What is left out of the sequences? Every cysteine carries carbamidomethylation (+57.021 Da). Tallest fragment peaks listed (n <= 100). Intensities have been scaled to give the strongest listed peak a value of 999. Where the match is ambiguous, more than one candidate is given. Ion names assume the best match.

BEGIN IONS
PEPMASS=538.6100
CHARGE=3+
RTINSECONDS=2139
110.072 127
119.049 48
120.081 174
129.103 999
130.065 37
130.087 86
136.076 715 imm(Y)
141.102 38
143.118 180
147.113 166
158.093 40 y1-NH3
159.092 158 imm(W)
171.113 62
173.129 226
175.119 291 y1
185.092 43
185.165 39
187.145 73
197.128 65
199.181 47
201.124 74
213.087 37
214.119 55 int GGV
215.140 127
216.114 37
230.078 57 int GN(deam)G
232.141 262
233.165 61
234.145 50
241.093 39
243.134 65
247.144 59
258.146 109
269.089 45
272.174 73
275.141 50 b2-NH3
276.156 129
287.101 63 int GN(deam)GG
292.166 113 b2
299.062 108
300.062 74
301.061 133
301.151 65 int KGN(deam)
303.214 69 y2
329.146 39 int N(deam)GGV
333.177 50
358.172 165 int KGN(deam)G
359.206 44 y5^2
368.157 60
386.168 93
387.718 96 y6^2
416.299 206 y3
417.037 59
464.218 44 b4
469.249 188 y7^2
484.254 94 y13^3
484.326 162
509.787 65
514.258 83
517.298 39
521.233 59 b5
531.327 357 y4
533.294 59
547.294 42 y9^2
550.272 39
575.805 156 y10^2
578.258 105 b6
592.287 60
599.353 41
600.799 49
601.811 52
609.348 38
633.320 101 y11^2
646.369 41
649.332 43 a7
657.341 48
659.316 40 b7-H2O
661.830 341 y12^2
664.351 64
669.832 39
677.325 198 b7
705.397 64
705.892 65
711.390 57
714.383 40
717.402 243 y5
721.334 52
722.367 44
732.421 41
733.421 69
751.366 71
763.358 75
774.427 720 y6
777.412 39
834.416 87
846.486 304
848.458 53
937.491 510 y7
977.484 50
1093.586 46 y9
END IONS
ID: YKGN(deam)GGVYGWDLKR, very strong
Chemical formula: C74H108N20O21
Calculated mass: 1612.7998 Da
Error: +5.2 ppm
Backbone bonds with an ion: 13 of 13
Protein: Dolichol-phosphate mannosyltransferase subunit 1 (DPM1, O60762)
Order not shown by the fragments: none

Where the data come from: The sample originates from Homo sapiens. Proteins were digested with trypsin. Fragmentation: HCD.